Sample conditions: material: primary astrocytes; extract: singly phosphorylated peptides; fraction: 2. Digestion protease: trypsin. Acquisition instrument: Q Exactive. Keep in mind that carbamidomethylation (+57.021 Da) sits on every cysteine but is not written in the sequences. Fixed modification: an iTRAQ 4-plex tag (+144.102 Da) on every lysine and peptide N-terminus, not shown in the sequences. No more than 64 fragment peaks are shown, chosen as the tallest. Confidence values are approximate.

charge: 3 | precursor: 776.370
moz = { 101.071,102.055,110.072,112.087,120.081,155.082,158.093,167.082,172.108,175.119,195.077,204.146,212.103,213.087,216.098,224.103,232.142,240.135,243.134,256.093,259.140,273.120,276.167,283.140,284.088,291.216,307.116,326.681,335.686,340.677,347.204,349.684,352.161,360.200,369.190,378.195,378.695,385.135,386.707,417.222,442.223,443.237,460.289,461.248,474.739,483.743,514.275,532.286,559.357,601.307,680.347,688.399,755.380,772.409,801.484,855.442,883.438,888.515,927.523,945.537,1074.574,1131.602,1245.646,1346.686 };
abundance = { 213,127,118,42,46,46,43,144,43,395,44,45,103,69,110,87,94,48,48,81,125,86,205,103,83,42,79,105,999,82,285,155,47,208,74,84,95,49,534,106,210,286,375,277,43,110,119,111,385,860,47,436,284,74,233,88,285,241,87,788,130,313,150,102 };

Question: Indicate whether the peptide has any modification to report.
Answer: Yes, modified as follows: phosphorylation on S5.

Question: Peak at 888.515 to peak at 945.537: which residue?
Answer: For a gap of 57.022, the match is glycine (G), with residue mass 57.021.

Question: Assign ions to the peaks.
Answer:
y1	175.119
y2	276.167
y3	347.204
y4	460.289
y5	559.357
y6	688.399
y7	801.484
y8	888.515
y9	945.537
y10	1074.574
y11	1131.602
y12	1245.646
y13	1346.686
b1	232.142
b2	360.200
b3	461.248
b4	532.286
y1-NH3	158.093
y2-NH3	259.140
y9-H2O	927.523
b3-H2O	443.237
b4-H2O	514.275
b5-H3PO4	601.307
b7-H3PO4	755.380
b8-H3PO4	883.438
a1	204.146
int(PG)	155.082
int(TN)	216.098
int(LE)	243.134
int(TNG)	273.120
int(PGQ)	283.140
imm. Q	101.071
imm. E	102.055
imm. R-NH3	112.087

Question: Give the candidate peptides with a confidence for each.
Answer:
  SQTAS(+79.97)PGQTNGEGSLEVLATR: almost certain